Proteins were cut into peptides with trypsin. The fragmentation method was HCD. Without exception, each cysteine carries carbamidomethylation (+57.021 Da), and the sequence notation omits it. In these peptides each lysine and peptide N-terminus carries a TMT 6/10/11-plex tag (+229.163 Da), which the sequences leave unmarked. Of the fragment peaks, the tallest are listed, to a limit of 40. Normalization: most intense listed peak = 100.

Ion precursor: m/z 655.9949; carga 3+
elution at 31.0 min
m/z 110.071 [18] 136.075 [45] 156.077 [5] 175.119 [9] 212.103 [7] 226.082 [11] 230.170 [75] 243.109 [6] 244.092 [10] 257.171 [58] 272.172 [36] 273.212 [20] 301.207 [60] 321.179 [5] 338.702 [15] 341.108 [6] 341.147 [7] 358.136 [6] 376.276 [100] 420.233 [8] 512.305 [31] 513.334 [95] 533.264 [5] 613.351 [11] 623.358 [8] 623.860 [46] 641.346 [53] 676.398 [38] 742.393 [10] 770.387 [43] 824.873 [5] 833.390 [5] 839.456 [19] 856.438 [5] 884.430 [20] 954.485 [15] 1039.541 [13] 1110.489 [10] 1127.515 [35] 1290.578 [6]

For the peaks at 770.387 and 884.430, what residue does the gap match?
It works out to 114.043, which fits asparagine (N) (residue mass 114.043).

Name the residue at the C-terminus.
Lysine, K.

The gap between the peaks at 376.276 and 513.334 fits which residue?
A gap of 137.058 fits histidine (H), residue mass 137.059.

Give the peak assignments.
y1 = 376.276, y2 = 513.334, y2(2+) = 257.171, y3 = 676.398, y3(2+) = 338.702, y4 = 839.456, y4(2+) = 420.233, y5 = 954.485, y11(2+) = 833.390, b1 = 301.207, b3 = 512.305, b4 = 641.346, b5 = 770.387, b6 = 884.430, b8 = 1127.515, b9 = 1290.578, y6-NH3(2+) = 533.264, y11-NH3(2+) = 824.873, b8-NH3 = 1110.489, a1 = 273.212, a4 = 613.351, a5 = 742.393, a6 = 856.438, int PN = 212.103, int NE-H2O = 226.082, int NQ = 243.109, int NE = 244.092, int PNE = 341.147, int NQD = 358.136, imm H = 110.071, imm Y = 136.075, cleaved tag = 230.170

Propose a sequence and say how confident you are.
APNEENQDYYHK, 99%

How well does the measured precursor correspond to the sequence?
The m/z calculates to 655.9951, so the error is -0.3 ppm.

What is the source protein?
E1A-binding protein p400 (Ep400, Q8CHI8, Mus musculus), residues 1279 to 1290.

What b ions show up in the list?
b1, b3, b4, b5, b6, b8 and b9.

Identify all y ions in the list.
y1, y2, y3, y4, y5 and y11.